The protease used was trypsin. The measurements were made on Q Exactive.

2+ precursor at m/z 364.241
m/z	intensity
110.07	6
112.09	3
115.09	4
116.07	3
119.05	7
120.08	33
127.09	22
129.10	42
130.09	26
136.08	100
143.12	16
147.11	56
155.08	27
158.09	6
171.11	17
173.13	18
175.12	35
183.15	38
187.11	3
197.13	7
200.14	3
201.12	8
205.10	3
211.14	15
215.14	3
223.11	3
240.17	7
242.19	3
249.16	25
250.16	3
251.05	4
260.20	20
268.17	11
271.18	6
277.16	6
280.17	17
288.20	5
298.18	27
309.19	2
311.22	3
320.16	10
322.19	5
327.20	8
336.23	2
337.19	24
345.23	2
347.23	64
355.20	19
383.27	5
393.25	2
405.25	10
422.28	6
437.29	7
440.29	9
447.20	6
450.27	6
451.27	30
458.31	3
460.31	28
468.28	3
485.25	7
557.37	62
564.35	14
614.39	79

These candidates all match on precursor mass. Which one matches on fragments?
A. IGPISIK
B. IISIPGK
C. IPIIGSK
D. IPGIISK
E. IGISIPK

Best fit: A

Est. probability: 99%
Peak labels: 147.11 = y1 | 260.20 = y2 | 347.23 = y3 | 460.31 = y4 | 557.37 = y5 | 614.39 = y6 | 171.11 = b2 | 268.17 = b3 | 468.28 = b5 | 129.10 = y1-H2O | 130.09 = y1-NH3 | 242.19 = y2-H2O | 250.16 = b3-H2O | 450.27 = b5-H2O | 143.12 = a2 | 240.17 = a3 | 440.29 = a5 | 280.17 = PIS-H2O internal | 298.18 = PIS internal | 355.20 = GPIS internal